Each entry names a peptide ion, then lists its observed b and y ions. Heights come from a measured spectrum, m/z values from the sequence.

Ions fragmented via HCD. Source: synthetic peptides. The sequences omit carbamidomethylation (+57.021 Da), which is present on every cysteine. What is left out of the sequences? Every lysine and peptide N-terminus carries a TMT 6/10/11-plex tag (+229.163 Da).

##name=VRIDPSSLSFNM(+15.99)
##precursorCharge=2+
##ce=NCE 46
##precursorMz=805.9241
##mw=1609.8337
picco 166.053 int. 17 = y(1) / picco 280.096 int. 11 = y(2) / picco 329.239 int. 14 = b(1) / picco 449.271 int. 6 = b(6)^2+ / picco 485.340 int. 20 = b(2) / picco 492.787 int. 14 = b(7)^2+ / picco 549.329 int. 5 = b(8)^2+ / picco 592.845 int. 5 = b(9)^2+ / picco 598.424 int. 7 = b(3) / picco 713.451 int. 100 = b(4)
picco 897.536 int. 4 = b(6) / picco 984.568 int. 10 = b(7) / picco 1097.652 int. 2 = b(8) / picco 1184.684 int. 2 = b(9)

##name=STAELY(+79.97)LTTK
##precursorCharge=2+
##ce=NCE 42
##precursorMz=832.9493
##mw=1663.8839
picco 317.202 int. 67 = b(1) / picco 376.276 int. 85 = y(1) / picco 418.250 int. 60 = b(2) / picco 477.323 int. 50 = y(2) / picco 489.287 int. 46 = b(3) / picco 578.371 int. 44 = y(3) / picco 618.330 int. 100 = b(4) / picco 691.455 int. 24 = y(4) / picco 731.414 int. 51 = b(5) / picco 934.485 int. 7 = y(5)
picco 974.443 int. 23 = b(6) / picco 1047.569 int. 5 = y(6) / picco 1087.527 int. 5 = b(7) / picco 1247.649 int. 2 = y(8) / picco 1348.696 int. 1 = y(9)

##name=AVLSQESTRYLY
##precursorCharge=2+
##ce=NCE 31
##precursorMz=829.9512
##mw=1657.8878
picco 182.081 int. 6 = y(1) / picco 295.165 int. 9 = y(2) / picco 301.207 int. 60 = b(1) / picco 400.276 int. 68 = b(2) / picco 458.229 int. 2 = y(3) / picco 513.360 int. 50 = b(3) / picco 600.392 int. 21 = b(4) / picco 601.341 int. 65 = b(9)^2+ / picco 614.330 int. 8 = y(4) / picco 682.872 int. 42 = b(10)^2+
picco 715.377 int. 7 = y(5) / picco 728.450 int. 24 = b(5) / picco 739.414 int. 100 = b(11)^2+ / picco 802.409 int. 47 = y(6) / picco 857.493 int. 53 = b(6) / picco 931.452 int. 16 = y(7) / picco 944.525 int. 18 = b(7) / picco 1045.573 int. 9 = b(8) / picco 1059.510 int. 15 = y(8) / picco 1146.543 int. 53 = y(9)
picco 1259.627 int. 66 = y(10) / picco 1358.695 int. 51 = y(11)

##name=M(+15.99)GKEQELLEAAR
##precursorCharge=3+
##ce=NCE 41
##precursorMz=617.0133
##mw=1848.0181
picco 175.119 int. 100 = y(1) / picco 246.156 int. 7 = y(2) / picco 317.193 int. 59 = y(3) / picco 377.206 int. 3 = b(1) / picco 396.246 int. 2 = b(3)^2+ / picco 446.236 int. 15 = y(4) / picco 460.767 int. 5 = b(4)^2+ / picco 524.797 int. 4 = b(5)^2+ / picco 559.320 int. 19 = y(5) / picco 589.318 int. 22 = b(6)^2+
picco 645.860 int. 14 = b(7)^2+ / picco 672.404 int. 36 = y(6) / picco 702.402 int. 8 = b(8)^2+ / picco 708.406 int. 14 = y(10)^2+ / picco 736.917 int. 69 = y(11)^2+ / picco 766.923 int. 5 = b(9)^2+ / picco 801.446 int. 22 = y(7) / picco 802.442 int. 9 = b(10)^2+ / picco 929.505 int. 25 = y(8) / picco 1058.548 int. 13 = y(9)

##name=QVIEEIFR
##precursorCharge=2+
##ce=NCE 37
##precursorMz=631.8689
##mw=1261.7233
picco 175.119 int. 69 = y(1) / picco 322.187 int. 8 = y(2) / picco 358.229 int. 51 = b(1) / picco 435.271 int. 30 = y(3) / picco 457.297 int. 38 = b(2) / picco 564.314 int. 23 = y(4) / picco 570.381 int. 32 = b(3) / picco 693.357 int. 10 = y(5) / picco 699.424 int. 47 = b(4) / picco 806.441 int. 22 = y(6)
picco 828.466 int. 100 = b(5) / picco 905.509 int. 34 = y(7) / picco 941.551 int. 31 = b(6) / picco 1088.619 int. 13 = b(7)

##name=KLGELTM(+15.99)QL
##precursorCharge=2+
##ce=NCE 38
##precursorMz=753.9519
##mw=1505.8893
picco 132.102 int. 3 = y(1) / picco 260.160 int. 12 = y(2) / picco 407.196 int. 7 = y(3) / picco 443.792 int. 83 = b(4)^2+ / picco 500.334 int. 54 = b(5)^2+ / picco 508.244 int. 1 = y(4) / picco 550.858 int. 100 = b(6)^2+ / picco 587.428 int. 24 = b(1) / picco 624.375 int. 20 = b(7)^2+ / picco 688.405 int. 10 = b(8)^2+
picco 700.512 int. 7 = b(2) / picco 757.534 int. 6 = b(3) / picco 886.576 int. 36 = b(4) / picco 999.660 int. 19 = b(5) / picco 1100.708 int. 15 = b(6) / picco 1247.743 int. 2 = b(7)